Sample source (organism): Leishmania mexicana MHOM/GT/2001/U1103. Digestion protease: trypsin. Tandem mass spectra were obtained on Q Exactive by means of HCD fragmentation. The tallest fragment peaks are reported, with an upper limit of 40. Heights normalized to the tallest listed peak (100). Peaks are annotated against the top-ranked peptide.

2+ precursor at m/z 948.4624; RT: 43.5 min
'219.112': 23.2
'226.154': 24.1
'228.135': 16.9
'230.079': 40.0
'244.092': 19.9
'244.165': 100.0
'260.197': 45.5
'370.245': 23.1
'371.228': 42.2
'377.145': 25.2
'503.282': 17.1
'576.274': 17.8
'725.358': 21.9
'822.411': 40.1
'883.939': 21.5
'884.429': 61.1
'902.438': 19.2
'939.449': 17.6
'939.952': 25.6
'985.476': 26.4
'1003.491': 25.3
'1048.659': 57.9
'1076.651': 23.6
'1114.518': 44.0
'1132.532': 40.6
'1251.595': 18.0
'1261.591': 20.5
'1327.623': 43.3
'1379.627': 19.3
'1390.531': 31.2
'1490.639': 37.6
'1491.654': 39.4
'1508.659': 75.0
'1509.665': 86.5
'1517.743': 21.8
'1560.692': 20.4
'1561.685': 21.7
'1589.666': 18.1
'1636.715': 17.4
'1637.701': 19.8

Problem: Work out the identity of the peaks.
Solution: b12 M+1 at 1509.665 | b12 at 1508.659 | b7-H2O at 884.429 | y2 at 260.197 | b9-H2O at 1114.518 | y3-NH3 at 371.228 | b9 at 1132.532 | internal-ND at 230.079 | b12-NH3 at 1491.654 | b12-H2O at 1490.639 | b8-H2O at 985.476 | precursor-NH3²⁺ at 939.952 | b8 at 1003.491 | internal-FND at 377.145 | y3-H2O at 370.245 | y14²⁺ at 883.939 | b10-H2O at 1261.591 | internal-DQ at 244.092 | b7 at 902.438 | precursor-H2O²⁺ at 939.449 | b13 at 1636.715 | y4 at 503.282

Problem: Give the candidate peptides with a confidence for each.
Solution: EPLDRYQTEFNDQLK, probability 99%

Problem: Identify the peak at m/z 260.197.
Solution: m/z 260.197 represents y2, namely the last 2 residues (LK), charge 1+.

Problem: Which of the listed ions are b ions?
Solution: b7, b8, b9, b12 and b13.

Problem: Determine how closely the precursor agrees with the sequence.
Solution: Against the calculated m/z of 948.4603, the error is +2.2 ppm.